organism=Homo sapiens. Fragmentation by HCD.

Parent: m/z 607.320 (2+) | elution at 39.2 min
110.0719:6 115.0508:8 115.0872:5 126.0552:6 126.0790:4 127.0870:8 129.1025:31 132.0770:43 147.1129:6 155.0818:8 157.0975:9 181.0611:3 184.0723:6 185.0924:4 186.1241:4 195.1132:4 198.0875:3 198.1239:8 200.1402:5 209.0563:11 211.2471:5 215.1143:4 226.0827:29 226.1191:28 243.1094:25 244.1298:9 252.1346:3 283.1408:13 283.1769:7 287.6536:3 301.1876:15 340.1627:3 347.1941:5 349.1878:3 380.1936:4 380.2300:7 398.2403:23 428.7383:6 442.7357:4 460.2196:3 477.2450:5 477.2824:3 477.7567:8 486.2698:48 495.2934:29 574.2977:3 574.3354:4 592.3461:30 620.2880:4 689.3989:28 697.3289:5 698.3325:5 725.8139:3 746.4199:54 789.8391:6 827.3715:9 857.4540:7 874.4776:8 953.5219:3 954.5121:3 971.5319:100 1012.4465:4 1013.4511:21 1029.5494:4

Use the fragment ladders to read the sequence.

The precursor ion at m/z 607.320 carries charge 2+, so its neutral mass is 1212.625 Da.

From a start of water plus a proton (19.018), the y ions read from the C-terminal end:
y1 147.1129: +128.0951 = K
y3 301.1876: +154.0747 = maybe G + P; order not shown
y4 398.2403: +97.0527 = P
y5 495.2934: +97.0531 = P
y6 592.3461: +97.0527 = P
y7 689.3989: +97.0528 = P
y8 746.4199: +57.0210 = G
y9 874.4776: +128.0577 = Q
y10 971.5319: +97.0543 = P
From the last y ion to the whole peptide (MH+): 242.10 = maybe N + Q; order not shown

We read the b series from the N-terminus, starting from a proton (1.007):
b2 243.1094: +242.1021 = maybe N + Q; order not shown
b3 340.1627: +97.0533 = P

Result: <242.1021>PQGPPPP<154.0747>K, incomplete where a mass is shown.

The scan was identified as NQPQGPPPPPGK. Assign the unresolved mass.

Gap 242.1021 -> NQ (242.102)
Gap 154.0747 -> PG (154.074)
Peptide mass: 1212.625 Da (calculated).

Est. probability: 0.99
Annotated peaks:
internal GP-CO: 127.0870
y1-H2O: 129.1025
y1: 147.1129
internal GP: 155.0818
y2-H2O: 186.1241
internal PP: 195.1132
internal QP-CO: 198.1239
a2: 215.1143
b2-NH3: 226.0827
internal QP: 226.1191
b2: 243.1094
internal GPP: 252.1346
internal PQG: 283.1408
y3-H2O: 283.1769
y3: 301.1876
b3: 340.1627
internal GPPP: 349.1878
internal PQGP: 380.1936
y4-H2O: 380.2300
y4: 398.2403
internal PQGPP: 477.2450
y10-NH3²⁺: 477.7567
y10²⁺: 486.2698
y5: 495.2934
internal PQGPPP: 574.2977
y6: 592.3461
y7: 689.3989
y8: 746.4199
y9-NH3: 857.4540
y9: 874.4776
y10-NH3: 954.5121
y10: 971.5319